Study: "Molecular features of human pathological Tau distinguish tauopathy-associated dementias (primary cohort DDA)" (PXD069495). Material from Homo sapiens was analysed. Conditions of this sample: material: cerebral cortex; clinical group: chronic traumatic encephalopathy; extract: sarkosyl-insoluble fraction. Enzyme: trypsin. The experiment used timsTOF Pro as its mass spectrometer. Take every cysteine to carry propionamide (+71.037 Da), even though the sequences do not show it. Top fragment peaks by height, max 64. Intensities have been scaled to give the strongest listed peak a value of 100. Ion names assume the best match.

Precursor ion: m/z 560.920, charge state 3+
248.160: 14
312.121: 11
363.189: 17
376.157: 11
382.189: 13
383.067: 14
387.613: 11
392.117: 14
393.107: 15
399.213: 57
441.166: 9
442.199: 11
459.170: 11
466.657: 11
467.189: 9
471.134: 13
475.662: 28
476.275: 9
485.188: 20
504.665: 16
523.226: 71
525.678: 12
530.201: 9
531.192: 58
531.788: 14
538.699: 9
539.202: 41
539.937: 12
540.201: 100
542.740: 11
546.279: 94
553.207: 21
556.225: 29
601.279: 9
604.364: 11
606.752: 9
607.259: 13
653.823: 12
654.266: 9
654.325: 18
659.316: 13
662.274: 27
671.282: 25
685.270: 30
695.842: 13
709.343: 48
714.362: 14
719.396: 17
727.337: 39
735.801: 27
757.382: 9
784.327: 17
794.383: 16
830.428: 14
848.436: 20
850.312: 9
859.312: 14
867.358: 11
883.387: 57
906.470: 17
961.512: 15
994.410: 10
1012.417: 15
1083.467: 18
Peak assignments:
382.189,y3-NH3
399.213,y3
442.199,y6(2+)
459.170,int EEEA
485.188,int CYF
546.279,y4
556.225,int PEEEA
606.752,y9(2+)
607.259,y9(2+) isotope
662.274,y10-H2O(2+)
671.282,y10(2+)
685.270,int PEEEAE
709.343,y5
735.801,y11(2+)
784.327,y12(2+)
883.387,y6
994.410,y7-H2O
1083.467,y8
Possible sequences:
#1 LPEEEAECYFHSR, probability 99%
Modified residues: only the fixed ones
Theoretical neutral mass: 1679.7250 Da
Bonds covered: 9 of 12
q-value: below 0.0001
Protein's organism: Homo sapiens
Order taken from the database: A6-E7, H11-R13